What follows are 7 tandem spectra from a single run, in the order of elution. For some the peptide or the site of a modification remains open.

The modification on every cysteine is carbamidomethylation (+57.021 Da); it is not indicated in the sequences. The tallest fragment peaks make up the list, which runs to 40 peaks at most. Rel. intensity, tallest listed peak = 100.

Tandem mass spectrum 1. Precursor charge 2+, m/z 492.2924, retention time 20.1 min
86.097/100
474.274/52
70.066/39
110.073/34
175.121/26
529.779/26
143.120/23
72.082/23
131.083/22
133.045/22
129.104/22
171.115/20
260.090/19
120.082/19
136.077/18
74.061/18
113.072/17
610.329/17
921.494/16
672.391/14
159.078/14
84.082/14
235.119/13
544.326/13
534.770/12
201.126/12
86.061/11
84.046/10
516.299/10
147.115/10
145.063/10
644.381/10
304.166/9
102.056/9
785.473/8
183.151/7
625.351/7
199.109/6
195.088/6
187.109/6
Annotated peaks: {"175.121": "y1 +R", "544.326": "y5", "672.391": "y6 +Q", "785.473": "y7 +L", "199.109": "b2 +TP", "74.061": "a1", "171.115": "a2", "70.066": "imm(P)", "72.082": "imm(V)", "84.046": "imm(Q-NH3)", "86.097": "imm(L/I)"}
Likeliest peptide: TPLQAVAQR (medium)

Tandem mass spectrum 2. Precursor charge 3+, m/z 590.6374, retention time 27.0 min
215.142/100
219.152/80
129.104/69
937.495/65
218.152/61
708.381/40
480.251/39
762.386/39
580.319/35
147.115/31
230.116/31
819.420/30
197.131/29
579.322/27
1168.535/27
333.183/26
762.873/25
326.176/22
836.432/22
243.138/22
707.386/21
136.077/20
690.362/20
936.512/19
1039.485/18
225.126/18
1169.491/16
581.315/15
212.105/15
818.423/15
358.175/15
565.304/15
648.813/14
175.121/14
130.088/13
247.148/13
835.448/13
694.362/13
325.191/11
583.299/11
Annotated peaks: {"175.121": "y1 +R", "694.362": "y5", "1039.485": "y8 +DTE", "1168.535": "y9 +E", "648.813": "y10++ +K", "762.386": "y13++ +GGI", "247.148": "b2 +FV", "219.152": "a2", "136.077": "imm(Y)"}
Likeliest peptide: FVGGIKEDTEEYNLR (fairly high)

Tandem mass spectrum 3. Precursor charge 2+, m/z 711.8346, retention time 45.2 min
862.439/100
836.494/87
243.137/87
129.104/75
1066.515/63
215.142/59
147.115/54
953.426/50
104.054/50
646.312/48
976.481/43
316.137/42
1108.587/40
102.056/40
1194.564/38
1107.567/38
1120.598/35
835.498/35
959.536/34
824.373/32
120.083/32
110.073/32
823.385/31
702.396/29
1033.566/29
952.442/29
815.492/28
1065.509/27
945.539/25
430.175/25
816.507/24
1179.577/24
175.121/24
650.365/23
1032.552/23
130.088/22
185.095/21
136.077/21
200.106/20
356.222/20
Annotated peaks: {"147.115": "y1 +K", "650.365": "y6", "862.439": "y8 +PD", "976.481": "y9 +N", "1194.564": "y11 +SM", "646.312": "y12++ +P", "316.137": "b3 +MPS", "129.104": "y1-H2O", "130.088": "y1-NH3", "102.056": "imm(E)", "104.054": "imm(M)", "120.083": "imm(F)"}
Likeliest peptide: MPSMNPDGFEAVK (high)

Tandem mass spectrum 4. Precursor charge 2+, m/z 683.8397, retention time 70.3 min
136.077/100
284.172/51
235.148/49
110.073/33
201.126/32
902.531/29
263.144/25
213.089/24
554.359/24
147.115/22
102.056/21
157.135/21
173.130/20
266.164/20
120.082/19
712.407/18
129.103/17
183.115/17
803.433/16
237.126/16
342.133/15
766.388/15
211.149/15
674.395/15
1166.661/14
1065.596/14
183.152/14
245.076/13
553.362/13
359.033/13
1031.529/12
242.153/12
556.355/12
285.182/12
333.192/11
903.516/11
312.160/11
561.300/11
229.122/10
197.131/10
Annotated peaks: {"333.192": "y3 +GTR", "561.300": "y5 +LD", "674.395": "y6 +I", "803.433": "y7 +E", "1031.529": "y9 +DL", "102.056": "imm(E)", "136.077": "imm(Y)"}
Likeliest peptide: DGYDLEILDGTR (fairly high)

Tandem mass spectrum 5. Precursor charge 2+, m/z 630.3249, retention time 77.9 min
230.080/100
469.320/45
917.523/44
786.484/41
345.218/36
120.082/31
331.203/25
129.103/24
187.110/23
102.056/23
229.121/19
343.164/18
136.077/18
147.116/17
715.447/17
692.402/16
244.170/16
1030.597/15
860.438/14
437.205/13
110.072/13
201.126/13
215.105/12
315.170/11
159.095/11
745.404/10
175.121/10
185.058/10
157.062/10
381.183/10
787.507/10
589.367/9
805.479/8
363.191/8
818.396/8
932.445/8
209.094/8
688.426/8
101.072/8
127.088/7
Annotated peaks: {"147.116": "y1 +K", "818.396": "y6", "932.445": "y7 +N", "215.105": "b2 +DV", "129.103": "y1-H2O", "187.110": "a2", "102.056": "imm(E)", "159.095": "imm(W)"}
Likeliest peptide: DVLNWLNEEK (medium)

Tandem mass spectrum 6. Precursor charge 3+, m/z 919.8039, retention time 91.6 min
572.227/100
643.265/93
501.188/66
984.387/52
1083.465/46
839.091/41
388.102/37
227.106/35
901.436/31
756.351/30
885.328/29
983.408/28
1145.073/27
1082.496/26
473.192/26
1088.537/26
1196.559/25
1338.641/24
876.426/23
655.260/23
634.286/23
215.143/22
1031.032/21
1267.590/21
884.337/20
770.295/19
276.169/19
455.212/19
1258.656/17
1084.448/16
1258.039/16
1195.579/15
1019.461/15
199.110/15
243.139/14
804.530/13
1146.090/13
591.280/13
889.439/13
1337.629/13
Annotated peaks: {"1031.032": "y20++", "1088.537": "y21++ +D", "1145.073": "y22++ +L", "243.139": "b2 +IE"}
Likeliest peptide: IEPELDGSAQVTSHDASTN[+0.9840]GLINFIK (low) or IEPELDGSAQVTSHDASTNGLIN[+0.9840]FIK (very low)

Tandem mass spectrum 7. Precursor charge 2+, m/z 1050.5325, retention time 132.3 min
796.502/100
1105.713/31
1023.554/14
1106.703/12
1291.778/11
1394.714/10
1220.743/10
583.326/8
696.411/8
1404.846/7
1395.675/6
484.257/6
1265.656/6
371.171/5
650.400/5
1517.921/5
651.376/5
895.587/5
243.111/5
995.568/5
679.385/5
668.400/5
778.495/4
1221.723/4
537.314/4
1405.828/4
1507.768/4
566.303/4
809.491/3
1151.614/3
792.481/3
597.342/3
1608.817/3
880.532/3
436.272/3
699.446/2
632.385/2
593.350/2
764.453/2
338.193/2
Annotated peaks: {"593.350": "y5", "1023.554": "y8 +PWF", "1151.614": "y9 +Q", "1265.656": "y10 +N", "1394.714": "y11 +E", "1507.768": "y12 +I", "1608.817": "y13 +T"}
Likeliest peptide: GGEFTTIENQPWFAAIYR (fairly high)

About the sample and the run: The origin of the sample is Homo sapiens. Recorded for this sample: strain: HK-2; material: cells; treatment: sodium oxalate. Enzyme: trypsin. Run on Q Exactive, fragmented with HCD.